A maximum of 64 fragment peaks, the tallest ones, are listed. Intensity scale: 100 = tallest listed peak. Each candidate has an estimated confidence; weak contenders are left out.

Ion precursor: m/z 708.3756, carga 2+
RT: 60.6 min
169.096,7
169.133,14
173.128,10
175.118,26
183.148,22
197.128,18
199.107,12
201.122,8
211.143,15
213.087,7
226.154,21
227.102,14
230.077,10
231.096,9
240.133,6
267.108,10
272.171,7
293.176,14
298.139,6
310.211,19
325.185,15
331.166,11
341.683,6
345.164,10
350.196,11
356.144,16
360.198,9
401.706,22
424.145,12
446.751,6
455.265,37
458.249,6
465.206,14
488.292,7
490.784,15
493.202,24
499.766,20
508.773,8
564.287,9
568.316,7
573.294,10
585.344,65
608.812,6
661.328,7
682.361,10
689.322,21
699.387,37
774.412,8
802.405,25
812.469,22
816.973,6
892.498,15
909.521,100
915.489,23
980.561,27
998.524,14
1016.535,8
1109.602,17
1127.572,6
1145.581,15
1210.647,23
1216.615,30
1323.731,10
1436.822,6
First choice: DNAEEELKKALR
P(correct): 90%
Monoisotopic mass: 1414.7416 Da | Mass error: -3.5 ppm | Bonds covered: 3 of 11 | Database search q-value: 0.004 | Protein match: Non-muscle myosin II heavy chain (Q8SWQ7) | Stretches of unproven order: D1-N2, A3-K8, K9-L11
Ions assigned: 175.118: y1 | 230.077: b2 | 465.206: b8^2

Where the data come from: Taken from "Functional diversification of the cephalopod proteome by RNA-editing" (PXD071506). Species listed for the study: Homo sapiens and Doryteuthis pealeii. Proteolysis: trypsin. Spectra from Orbitrap Exploris 480, fragmentation method HCD.